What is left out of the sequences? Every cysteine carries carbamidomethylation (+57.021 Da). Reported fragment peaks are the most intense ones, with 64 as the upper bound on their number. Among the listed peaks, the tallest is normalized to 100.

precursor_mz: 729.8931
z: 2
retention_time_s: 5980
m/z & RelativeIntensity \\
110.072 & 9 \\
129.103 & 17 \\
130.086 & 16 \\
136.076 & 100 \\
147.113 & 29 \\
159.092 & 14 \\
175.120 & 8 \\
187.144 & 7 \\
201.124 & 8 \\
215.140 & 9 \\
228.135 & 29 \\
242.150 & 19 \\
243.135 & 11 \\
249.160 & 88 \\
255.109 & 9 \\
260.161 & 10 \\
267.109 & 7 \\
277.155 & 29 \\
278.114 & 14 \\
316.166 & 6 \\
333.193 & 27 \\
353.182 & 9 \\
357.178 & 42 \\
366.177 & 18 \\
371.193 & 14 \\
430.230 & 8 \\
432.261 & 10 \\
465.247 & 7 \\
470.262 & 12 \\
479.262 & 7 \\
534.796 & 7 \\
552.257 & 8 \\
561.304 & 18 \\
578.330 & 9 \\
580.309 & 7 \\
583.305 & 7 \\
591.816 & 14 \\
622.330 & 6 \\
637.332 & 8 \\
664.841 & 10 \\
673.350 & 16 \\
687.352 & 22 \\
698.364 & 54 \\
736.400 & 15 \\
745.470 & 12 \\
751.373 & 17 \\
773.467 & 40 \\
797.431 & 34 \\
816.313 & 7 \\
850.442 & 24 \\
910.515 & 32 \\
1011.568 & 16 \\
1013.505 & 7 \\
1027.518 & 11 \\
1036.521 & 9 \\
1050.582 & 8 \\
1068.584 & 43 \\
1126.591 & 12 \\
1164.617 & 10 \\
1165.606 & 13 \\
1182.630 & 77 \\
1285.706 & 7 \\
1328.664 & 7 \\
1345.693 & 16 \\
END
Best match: IYNGTLVHEVWK
Confidence in the match: 99%
Backbone bonds with an ion: 11 of 11
From protein: Protein-glutamine gamma-glutamyltransferase E (TGM3, Q08188)
Location: 525-536
Organism: Homo sapiens
Measured neutral mass: 1457.772 Da
Order taken from the database: none
Fragment assignments:
- 147.113: y1
- 333.193: y2
- 432.261: y3
- 561.304: y4
- 698.364: y5
- 797.431: y6
- 910.515: y7
- 1011.568: y8
- 1068.584: y9
- 534.796: y9++
- 1182.630: y10
- 591.816: y10++
- 1345.693: y11
- 673.350: y11++
- 277.155: b2
- 1027.518: b9
- 1126.591: b10
- 129.103: y1-H2O
- 130.086: y1-NH3
- 316.166: y2-NH3
- 1050.582: y9-H2O
- 1164.617: y10-H2O
- 1165.606: y10-NH3
- 583.305: y10-NH3++
- 1328.664: y11-NH3
- 664.841: y11-NH3++
- 249.160: a2
- 187.144: int. TL-CO
- 215.140: int. TL
- 267.109: int. HE
- 278.114: int. YN
- 366.177: int. VHE
- 465.247: int. VHEV
- 479.262: int. LVHE
- 552.257: int. HEVW
- 110.072: immonium H
- 136.076: immonium Y
- 159.092: immonium W

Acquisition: Source organism: Homo sapiens. The sample: material: stimulated saliva; extract: LysC and trypsin digest; method: nano-LC C18 reversed phase, Q Exactive HF, top12 DDA HCD. Peptide fragmentation: HCD.